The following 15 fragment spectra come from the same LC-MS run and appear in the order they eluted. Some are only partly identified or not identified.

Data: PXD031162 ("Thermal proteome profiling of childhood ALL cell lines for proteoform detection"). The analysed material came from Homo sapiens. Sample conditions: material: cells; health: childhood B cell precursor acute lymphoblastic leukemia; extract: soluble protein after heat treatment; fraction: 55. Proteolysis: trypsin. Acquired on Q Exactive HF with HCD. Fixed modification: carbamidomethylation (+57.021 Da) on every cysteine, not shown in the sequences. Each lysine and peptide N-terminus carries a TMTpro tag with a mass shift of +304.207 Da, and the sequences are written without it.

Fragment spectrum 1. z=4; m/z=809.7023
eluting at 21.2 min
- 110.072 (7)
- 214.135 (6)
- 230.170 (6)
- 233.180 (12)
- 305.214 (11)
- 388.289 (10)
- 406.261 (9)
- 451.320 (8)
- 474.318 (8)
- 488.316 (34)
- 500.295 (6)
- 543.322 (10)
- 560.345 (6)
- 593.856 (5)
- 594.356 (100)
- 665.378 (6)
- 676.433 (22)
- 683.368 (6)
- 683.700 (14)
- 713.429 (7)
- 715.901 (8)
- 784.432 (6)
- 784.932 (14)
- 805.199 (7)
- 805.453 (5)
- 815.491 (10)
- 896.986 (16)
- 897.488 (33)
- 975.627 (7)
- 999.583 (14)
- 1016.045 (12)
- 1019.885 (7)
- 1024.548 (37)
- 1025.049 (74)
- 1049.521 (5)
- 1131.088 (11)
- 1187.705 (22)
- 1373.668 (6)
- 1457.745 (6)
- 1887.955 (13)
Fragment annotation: 451.320 = y1; 676.433 = y3; 999.583 = y6; 500.295 = y6²⁺; 665.378 = y9²⁺; 715.901 = y10²⁺; 784.432 = y11²⁺; 896.986 = y13²⁺; 1024.548 = y16²⁺; 683.368 = y16³⁺; 406.261 = b1; 543.322 = b2; 975.627 = b3; 488.316 = b3²⁺; 1187.705 = b5; 594.356 = b5²⁺; 805.199 = p-NH3⁴⁺; 110.072 = H immonium; 305.214 = cleaved tag; 683.700 = y16³⁺ 13C; 784.932 = y11²⁺ 13C; 805.453 = p-NH3⁴⁺ 13C; 897.488 = y13²⁺ 13C; 1025.049 = y16²⁺ 13C
Match: THKPDPGTPQHTSSRPPEPQK picked at isotope +1
Reliability: 99%
Backbone bonds with an ion: 11 of 20

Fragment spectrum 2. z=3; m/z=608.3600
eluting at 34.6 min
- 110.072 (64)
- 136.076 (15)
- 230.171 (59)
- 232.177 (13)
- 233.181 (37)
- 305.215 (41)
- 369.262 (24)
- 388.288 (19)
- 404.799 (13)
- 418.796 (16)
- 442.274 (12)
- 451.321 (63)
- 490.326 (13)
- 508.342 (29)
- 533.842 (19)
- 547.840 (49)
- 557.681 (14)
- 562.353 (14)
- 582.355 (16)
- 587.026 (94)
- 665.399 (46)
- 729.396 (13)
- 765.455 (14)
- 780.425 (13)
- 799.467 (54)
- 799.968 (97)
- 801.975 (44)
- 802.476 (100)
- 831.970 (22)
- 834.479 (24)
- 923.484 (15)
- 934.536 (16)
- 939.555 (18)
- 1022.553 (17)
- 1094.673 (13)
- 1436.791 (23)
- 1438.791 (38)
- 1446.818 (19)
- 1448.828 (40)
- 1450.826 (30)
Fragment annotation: 451.321 = y1; 582.355 = y2; 729.396 = y3; 369.262 = b1²⁺; 418.796 = b2²⁺; 490.326 = b3²⁺; 1094.673 = b4; 547.840 = b4²⁺; 665.399 = y3-CH4SO; 780.425 = y4-CH4SO; 923.484 = y5-CH4SO; 1022.553 = y6-CH4SO; 587.026 = p-CH4SO³⁺; 305.215 = cleaved tag
Match: KVE[+14.0157]DM[+15.9949]MK
Reliability: 85%
Backbone bonds with an ion: 6 of 6

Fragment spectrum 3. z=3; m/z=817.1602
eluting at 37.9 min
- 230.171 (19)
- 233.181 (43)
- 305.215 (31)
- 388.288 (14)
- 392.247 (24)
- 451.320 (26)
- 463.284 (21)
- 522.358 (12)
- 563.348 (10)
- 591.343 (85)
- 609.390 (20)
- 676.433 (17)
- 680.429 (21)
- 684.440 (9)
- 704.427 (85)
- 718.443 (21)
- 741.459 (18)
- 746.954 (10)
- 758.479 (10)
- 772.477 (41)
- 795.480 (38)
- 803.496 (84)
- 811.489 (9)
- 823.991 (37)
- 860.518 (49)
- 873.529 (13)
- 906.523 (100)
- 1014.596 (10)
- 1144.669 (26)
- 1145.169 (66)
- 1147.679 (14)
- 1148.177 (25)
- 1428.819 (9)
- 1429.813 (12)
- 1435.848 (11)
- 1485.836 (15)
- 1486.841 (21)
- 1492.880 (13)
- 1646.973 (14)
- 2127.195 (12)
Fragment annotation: 451.320 = y1; 522.358 = y2; 609.390 = y3; 680.429 = y4; 906.523 = y6; 718.443 = y8²⁺; 746.954 = y9²⁺; 795.480 = y10²⁺; 1646.973 = y11; 823.991 = y11²⁺; 873.529 = y12²⁺; 392.247 = b1; 463.284 = b2; 591.343 = b3; 704.427 = b4; 803.496 = b5; 860.518 = b6; 1014.596 = b8; 772.477 = b10²⁺; 563.348 = a3; 676.433 = a4; 811.489 = p-NH3³⁺; 684.440 = internal PGPK; 305.215 = cleaved tag
Match: SAQIVGPGPKPEASAK
Reliability: 99%
Backbone bonds with an ion: 13 of 15

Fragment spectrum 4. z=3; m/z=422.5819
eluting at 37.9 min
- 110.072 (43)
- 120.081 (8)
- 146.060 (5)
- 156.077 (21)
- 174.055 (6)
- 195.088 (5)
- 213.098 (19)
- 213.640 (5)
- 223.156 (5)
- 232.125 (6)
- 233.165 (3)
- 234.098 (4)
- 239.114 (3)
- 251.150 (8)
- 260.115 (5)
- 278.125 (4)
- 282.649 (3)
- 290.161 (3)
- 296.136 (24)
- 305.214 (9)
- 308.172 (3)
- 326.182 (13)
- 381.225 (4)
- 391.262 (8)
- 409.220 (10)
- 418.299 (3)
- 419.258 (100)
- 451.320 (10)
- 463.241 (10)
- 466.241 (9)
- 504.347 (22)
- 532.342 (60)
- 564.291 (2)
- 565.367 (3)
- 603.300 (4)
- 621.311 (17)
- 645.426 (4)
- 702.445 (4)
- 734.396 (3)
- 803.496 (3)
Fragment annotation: 156.077 = y1; 213.098 = y2; 326.182 = y3; 463.241 = y4; 232.125 = y4²⁺; 564.291 = y5; 282.649 = y5²⁺; 621.311 = y6; 734.396 = y7; 419.258 = b1; 532.342 = b2; 645.426 = b3; 702.445 = b4; 803.496 = b5; 195.088 = y2-H2O; 308.172 = y3-H2O; 603.300 = y6-H2O; 391.262 = a1; 504.347 = a2; 223.156 = internal HL-CO; 239.114 = internal TH; 251.150 = internal HL; 278.125 = internal GTH-H2O; 296.136 = internal GTH; 409.220 = internal LGTH; 110.072 = H immonium; 305.214 = cleaved tag
Match: NLLGTHLGH
Reliability: 99%
Backbone bonds with an ion: 8 of 8

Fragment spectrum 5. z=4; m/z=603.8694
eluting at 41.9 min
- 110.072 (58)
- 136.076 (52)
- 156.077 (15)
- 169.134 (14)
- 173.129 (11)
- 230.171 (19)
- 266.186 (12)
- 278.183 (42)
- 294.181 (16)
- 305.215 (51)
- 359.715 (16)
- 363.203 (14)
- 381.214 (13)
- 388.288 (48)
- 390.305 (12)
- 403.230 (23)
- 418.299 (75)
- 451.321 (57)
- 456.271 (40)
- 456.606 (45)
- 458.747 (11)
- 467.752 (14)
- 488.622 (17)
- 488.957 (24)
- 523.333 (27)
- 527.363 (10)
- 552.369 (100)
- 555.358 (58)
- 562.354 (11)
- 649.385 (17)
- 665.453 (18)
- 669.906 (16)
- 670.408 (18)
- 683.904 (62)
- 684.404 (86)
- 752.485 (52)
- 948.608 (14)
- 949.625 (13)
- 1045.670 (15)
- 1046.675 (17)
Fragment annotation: 451.321 = y1; 552.369 = y2; 665.453 = y3; 752.485 = y4; 948.608 = y6; 523.333 = y7²⁺; 418.299 = b1; 555.358 = b2; 278.183 = b2²⁺; 359.715 = b3²⁺; 403.230 = b4²⁺; 467.752 = b5²⁺; 683.904 = b6²⁺; 456.271 = b6³⁺; 488.622 = b7³⁺; 458.747 = b5-H2O²⁺; 390.305 = a1; 527.363 = a2; 294.181 = internal PPV; 381.214 = internal PPVS; 562.354 = internal EK; 649.385 = internal SEK; 110.072 = H immonium; 136.076 = Y immonium; 305.215 = cleaved tag; 456.606 = b6³⁺ 13C; 488.957 = b7³⁺ 13C; 684.404 = b6²⁺ 13C
Match: LHYSEKPPVSITK picked at isotope +1
Reliability: 99%
Backbone bonds with an ion: 11 of 12

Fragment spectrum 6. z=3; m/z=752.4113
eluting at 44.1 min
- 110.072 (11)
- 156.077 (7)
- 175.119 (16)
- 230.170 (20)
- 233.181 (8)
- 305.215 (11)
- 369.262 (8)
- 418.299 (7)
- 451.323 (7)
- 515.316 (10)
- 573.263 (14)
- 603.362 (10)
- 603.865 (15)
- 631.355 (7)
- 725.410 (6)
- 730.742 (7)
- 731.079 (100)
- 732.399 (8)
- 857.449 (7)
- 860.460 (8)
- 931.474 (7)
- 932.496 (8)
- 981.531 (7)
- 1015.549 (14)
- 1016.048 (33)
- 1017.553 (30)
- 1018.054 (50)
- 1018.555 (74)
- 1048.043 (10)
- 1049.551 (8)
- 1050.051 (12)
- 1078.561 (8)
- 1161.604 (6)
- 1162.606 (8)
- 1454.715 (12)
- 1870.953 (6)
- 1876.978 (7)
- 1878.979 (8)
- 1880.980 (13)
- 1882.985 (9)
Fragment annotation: 175.119 = y1; 631.355 = y5; 732.399 = y6; 860.460 = y7; 1078.561 = y9; 369.262 = b1²⁺; 515.316 = b3²⁺; 1161.604 = y10-CH4SO; 730.742 = p-CH4SO³⁺; 305.215 = cleaved tag; 731.079 = p-CH4SO³⁺ 13C; 1162.606 = y10-CH4SO 13C
Match: KYEM[+15.9949]FAQTLQQSR picked at isotope +1
Reliability: 65%

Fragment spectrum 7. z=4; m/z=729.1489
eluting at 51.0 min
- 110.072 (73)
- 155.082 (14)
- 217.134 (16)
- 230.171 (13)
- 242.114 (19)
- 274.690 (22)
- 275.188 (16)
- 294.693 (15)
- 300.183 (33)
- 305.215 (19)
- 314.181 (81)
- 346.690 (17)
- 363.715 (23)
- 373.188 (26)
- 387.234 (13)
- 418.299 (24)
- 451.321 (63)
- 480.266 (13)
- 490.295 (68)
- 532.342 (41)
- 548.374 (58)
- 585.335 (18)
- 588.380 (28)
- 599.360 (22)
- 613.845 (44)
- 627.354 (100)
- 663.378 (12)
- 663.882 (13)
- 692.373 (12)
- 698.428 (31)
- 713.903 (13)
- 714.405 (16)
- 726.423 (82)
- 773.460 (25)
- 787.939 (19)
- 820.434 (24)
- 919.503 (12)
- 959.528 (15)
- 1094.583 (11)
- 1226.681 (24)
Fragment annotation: 451.321 = y1; 588.380 = y2; 294.693 = y2²⁺; 773.460 = y5; 387.234 = y5²⁺; 959.528 = y7; 480.266 = y7²⁺; 585.335 = y9²⁺; 1226.681 = y10; 613.845 = y10²⁺; 663.378 = y11²⁺; 713.903 = y12²⁺; 490.295 = b2; 627.354 = b3; 314.181 = b3²⁺; 726.423 = b4; 363.715 = b4²⁺; 698.428 = y4-H2O; 599.360 = a3; 155.082 = internal PG; 242.114 = internal PGS; 373.188 = internal PFQ; 110.072 = H immonium; 305.215 = cleaved tag; 663.882 = y11²⁺ 13C; 714.405 = y12²⁺ 13C
Match: GQHVPGSPFQFTVGPLGEGGAHK picked at isotope +1
Reliability: 90%
Backbone bonds with an ion: 11 of 22

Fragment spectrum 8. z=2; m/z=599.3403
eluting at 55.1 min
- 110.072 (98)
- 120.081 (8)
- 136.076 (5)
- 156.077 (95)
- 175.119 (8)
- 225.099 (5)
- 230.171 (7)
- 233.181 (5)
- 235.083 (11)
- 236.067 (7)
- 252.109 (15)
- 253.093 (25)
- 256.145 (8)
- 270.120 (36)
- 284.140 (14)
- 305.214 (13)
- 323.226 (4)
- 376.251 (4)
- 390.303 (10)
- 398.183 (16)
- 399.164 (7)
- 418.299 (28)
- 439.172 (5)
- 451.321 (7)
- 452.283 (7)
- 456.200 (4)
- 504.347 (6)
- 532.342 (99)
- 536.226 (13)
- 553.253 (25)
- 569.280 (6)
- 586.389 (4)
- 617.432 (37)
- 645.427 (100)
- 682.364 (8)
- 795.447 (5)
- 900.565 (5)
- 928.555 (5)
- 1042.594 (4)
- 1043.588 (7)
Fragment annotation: 156.077 = y1; 270.120 = y2; 456.200 = y3; 553.253 = y4; 418.299 = b1; 532.342 = b2; 645.427 = b3; 928.555 = b5; 1042.594 = b6; 252.109 = y2-H2O; 253.093 = y2-NH3; 439.172 = y3-NH3; 536.226 = y4-NH3; 390.303 = a1; 504.347 = a2; 617.432 = a3; 900.565 = a5; 256.145 = internal PW-CO; 284.140 = internal PW; 398.183 = internal PWN; 110.072 = H immonium; 305.214 = cleaved tag
Match: LNIPWNH
Reliability: 99%
Backbone bonds with an ion: 6 of 6

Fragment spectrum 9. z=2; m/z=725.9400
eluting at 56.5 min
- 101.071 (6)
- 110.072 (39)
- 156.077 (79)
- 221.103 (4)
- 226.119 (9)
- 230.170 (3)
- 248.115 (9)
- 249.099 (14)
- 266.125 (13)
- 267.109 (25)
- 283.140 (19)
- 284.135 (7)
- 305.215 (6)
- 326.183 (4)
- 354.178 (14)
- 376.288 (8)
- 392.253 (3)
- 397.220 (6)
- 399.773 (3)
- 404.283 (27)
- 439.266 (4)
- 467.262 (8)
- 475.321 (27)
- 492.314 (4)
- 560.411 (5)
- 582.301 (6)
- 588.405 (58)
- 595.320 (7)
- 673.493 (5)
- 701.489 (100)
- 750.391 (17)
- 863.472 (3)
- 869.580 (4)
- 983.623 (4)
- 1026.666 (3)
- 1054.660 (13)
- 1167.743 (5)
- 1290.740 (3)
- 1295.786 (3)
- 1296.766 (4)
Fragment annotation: 156.077 = y1; 284.135 = y2; 397.220 = y3; 582.301 = y6; 750.391 = y8; 863.472 = y9; 404.283 = b1; 475.321 = b2; 588.405 = b3; 701.489 = b4; 869.580 = b6; 983.623 = b8; 1054.660 = b9; 1167.743 = b10; 266.125 = y2-H2O; 267.109 = y2-NH3; 283.140 = y6-NH3²⁺; 376.288 = a1; 560.411 = a3; 673.493 = a4; 1026.666 = a9; 226.119 = internal PAG; 354.178 = internal PAGGA; 467.262 = internal PAGGAL; 101.071 = Q immonium; 110.072 = H immonium; 305.215 = cleaved tag
Match: VALLPAGGALQH
Reliability: 99%
Backbone bonds with an ion: 9 of 11

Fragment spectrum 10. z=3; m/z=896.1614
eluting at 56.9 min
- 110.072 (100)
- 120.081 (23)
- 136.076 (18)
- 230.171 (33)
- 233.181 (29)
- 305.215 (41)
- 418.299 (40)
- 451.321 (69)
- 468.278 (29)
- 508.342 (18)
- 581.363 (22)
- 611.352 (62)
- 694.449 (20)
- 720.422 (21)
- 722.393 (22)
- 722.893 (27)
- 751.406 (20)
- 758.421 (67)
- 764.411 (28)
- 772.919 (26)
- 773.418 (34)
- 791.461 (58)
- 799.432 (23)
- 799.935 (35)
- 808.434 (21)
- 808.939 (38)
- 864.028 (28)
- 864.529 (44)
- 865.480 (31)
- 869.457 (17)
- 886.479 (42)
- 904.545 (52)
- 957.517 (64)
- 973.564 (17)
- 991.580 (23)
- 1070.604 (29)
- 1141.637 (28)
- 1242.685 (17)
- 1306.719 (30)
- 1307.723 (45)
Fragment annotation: 451.321 = y1; 611.352 = y2; 758.421 = y3; 886.479 = y4; 957.517 = y5; 1070.604 = y6; 1141.637 = y7; 1242.685 = y8; 418.299 = b1; 720.422 = b4; 791.461 = b5; 904.545 = b6; 991.580 = b7; 1306.719 = b10; 722.393 = b11²⁺; 772.919 = b12²⁺; 808.434 = b13²⁺; 869.457 = y4-NH3; 973.564 = b7-H2O; 764.411 = b12-NH3²⁺; 799.432 = b13-H2O²⁺; 110.072 = H immonium; 120.081 = F immonium; 305.215 = cleaved tag; 722.893 = b11²⁺ 13C; 773.418 = b12²⁺ 13C; 799.935 = b13-H2O²⁺ 13C; 808.939 = b13²⁺ 13C; 1307.723 = b10 13C
Match: ISNTAISISDHTALAQFCK picked at isotope +1
Reliability: 99%
Backbone bonds with an ion: 14 of 18

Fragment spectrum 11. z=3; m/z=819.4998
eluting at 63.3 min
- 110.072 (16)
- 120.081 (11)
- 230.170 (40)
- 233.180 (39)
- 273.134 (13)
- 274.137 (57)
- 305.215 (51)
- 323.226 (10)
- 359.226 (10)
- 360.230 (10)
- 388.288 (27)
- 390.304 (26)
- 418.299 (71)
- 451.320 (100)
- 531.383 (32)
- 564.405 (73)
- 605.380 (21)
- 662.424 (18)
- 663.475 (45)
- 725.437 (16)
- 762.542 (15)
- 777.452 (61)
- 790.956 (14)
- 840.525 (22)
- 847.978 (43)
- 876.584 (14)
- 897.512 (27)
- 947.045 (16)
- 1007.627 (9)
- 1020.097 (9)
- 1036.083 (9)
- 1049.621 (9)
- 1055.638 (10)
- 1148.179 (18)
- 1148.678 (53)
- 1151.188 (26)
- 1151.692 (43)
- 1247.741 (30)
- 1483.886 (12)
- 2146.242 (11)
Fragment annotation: 451.320 = y1; 564.405 = y2; 663.475 = y3; 762.542 = y4; 876.584 = y5; 1007.627 = y6; 1247.741 = y8; 840.525 = y9²⁺; 1020.097 = y12²⁺; 418.299 = b1; 531.383 = b2; 662.424 = b3; 777.452 = b4; 605.380 = b5²⁺; 725.437 = b7²⁺; 790.956 = b8²⁺; 847.978 = b9²⁺; 897.512 = b10²⁺; 947.045 = b11²⁺; 390.304 = a1; 305.215 = cleaved tag
Match: ILMDKPE[+14.0157]MNVVLK
Reliability: 90%
Backbone bonds with an ion: 11 of 12

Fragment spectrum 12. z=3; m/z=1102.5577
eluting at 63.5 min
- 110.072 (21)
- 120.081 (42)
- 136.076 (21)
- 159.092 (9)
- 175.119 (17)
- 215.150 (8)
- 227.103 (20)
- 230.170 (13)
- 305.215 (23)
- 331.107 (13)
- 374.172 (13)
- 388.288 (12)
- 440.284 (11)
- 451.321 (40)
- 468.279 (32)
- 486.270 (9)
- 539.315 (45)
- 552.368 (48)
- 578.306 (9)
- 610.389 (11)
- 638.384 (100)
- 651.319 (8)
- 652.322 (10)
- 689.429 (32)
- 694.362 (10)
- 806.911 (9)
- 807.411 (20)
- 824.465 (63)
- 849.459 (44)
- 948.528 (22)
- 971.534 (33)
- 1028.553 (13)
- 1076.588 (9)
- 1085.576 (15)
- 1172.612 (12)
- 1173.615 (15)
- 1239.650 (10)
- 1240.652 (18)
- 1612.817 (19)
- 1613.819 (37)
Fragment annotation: 451.321 = y1; 552.368 = y2; 689.429 = y3; 849.459 = y4; 948.528 = y5; 1076.588 = y6; 1239.650 = y7; 1612.817 = y10; 806.911 = y10²⁺; 468.279 = b1; 539.315 = b2; 638.384 = b3; 824.465 = b4; 971.534 = b5; 1028.553 = b6; 1085.576 = b7; 1172.612 = b8; 440.284 = a1; 610.389 = a3; 227.103 = internal PE; 374.172 = internal PEF; 110.072 = H immonium; 120.081 = F immonium; 136.076 = Y immonium; 159.092 = W immonium; 305.215 = cleaved tag; 807.411 = y10²⁺ 13C; 1173.615 = b8 13C; 1240.652 = y7 13C; 1613.819 = y10 13C
Match: YAVWFGGSM[+15.9949]LASTPEFYQVCHTK picked at isotope +2
Reliability: 99%
Backbone bonds with an ion: 16 of 22

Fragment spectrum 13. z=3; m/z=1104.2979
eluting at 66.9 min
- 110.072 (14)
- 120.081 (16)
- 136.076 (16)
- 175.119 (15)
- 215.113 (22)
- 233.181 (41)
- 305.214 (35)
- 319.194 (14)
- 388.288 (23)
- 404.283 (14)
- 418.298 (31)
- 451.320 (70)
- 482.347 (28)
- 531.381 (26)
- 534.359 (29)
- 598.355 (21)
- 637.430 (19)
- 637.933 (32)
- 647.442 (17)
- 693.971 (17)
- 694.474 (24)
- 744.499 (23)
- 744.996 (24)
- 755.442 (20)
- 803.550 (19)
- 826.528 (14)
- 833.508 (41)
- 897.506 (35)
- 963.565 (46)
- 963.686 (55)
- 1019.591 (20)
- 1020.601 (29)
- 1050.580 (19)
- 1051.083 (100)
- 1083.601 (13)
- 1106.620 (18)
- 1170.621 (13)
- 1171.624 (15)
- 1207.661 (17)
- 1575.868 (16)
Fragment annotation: 451.320 = y1; 598.355 = y2; 897.506 = y5; 1083.601 = y6; 1170.621 = y7; 418.298 = b1; 531.381 = b2; 963.686 = b3; 482.347 = b3²⁺; 637.430 = b7²⁺; 693.971 = b8²⁺; 744.499 = b9²⁺; 1019.591 = b13²⁺; 534.359 = y2-CH4SO; 647.442 = y3-CH4SO; 833.508 = y5-CH4SO; 1106.620 = y7-CH4SO; 1207.661 = y8-CH4SO; 136.076 = Y immonium; 305.214 = cleaved tag; 637.933 = b7²⁺ 13C; 694.474 = b8²⁺ 13C; 744.996 = b9²⁺ 13C; 1171.624 = y7 13C
Match: LLKPGGVLTYCNLTSWGELM[+15.9949]K picked at isotope +2
Reliability: 90%
Other possibilities: LLKPGGVLTYCN[+0.9840]LTSWGELM[+15.9949]K picked at isotope +1 (5%)
Deamidation and a 13C precursor both add about 1 Da.
Backbone bonds with an ion: 12 of 20

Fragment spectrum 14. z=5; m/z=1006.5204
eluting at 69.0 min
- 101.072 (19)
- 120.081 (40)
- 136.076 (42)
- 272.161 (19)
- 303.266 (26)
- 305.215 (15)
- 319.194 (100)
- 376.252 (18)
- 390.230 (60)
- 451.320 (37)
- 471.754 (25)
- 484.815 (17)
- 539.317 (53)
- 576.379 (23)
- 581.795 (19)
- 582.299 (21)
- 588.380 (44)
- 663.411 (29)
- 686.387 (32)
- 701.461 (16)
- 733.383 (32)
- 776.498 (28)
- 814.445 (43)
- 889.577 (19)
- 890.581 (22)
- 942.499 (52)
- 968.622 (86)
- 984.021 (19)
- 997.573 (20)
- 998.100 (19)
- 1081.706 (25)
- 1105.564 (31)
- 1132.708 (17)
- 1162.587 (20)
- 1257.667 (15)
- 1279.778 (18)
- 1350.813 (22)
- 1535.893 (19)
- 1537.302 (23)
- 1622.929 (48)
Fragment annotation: 451.320 = y1; 588.380 = y2; 701.461 = y3; 968.622 = y6; 484.815 = y6²⁺; 1081.706 = y7; 1257.667 = y20²⁺; 376.252 = b1; 539.317 = b2; 686.387 = b3; 814.445 = b4; 942.499 = b5; 1105.564 = b6; 1162.587 = b7; 272.161 = internal TAV; 101.072 = Q immonium; 120.081 = F immonium; 136.076 = Y immonium; 305.215 = cleaved tag
Match: AYFQQYGCTFTAVIPTNVFGPHDNFN[+0.9840]IEDGHVLPGLIHK picked at isotope +2
Reliability: 35%
Other possibilities: AYFQQYGCTFTAVIPTNVFGPHDN[+0.9840]FNIEDGHVLPGLIHK picked at isotope +2 (25%); AYFQQYGCTFTAVIPTNVFGPHDNFNIEDGHVLPGLIHK picked at isotope +3 (15%); AYFQQYGCTFTAVIPTN[+0.9840]VFGPHDNFNIEDGHVLPGLIHK picked at isotope +2 (10%)
Deamidation and a 13C precursor both add about 1 Da.

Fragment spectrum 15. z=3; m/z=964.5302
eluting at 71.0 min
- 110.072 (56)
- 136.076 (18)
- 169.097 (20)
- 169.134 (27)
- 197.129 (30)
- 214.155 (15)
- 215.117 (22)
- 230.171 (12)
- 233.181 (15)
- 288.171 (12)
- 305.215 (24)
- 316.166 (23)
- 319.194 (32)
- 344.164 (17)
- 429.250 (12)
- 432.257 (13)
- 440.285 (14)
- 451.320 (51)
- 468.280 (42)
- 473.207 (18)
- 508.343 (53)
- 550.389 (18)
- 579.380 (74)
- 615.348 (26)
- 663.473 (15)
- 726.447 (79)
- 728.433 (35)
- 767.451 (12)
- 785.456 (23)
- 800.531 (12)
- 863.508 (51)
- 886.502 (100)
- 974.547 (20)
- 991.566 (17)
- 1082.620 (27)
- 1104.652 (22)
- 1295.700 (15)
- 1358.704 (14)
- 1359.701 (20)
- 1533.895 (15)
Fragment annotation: 451.320 = y1; 508.343 = y2; 579.380 = y3; 726.447 = y4; 863.508 = y5; 432.257 = y5²⁺; 991.566 = y6; 1104.652 = y7; 468.280 = b1; 615.348 = b2; 728.433 = b3; 785.456 = b4; 886.502 = b5; 1082.620 = b7; 1358.704 = b9; 974.547 = y6-NH3; 440.285 = a1; 169.097 = internal PA; 169.134 = internal PV-CO; 197.129 = internal PV; 316.166 = internal PAF; 344.164 = internal PVM[+15.9949]; 429.250 = internal PAFI; 473.207 = internal PVM[+15.9949]E; 110.072 = H immonium; 136.076 = Y immonium; 305.215 = cleaved tag; 1359.701 = b9 13C
Match: YFLGTPVM[+15.9949]EPAFIIQHFAGK picked at isotope +1
Reliability: 85%
Backbone bonds with an ion: 14 of 19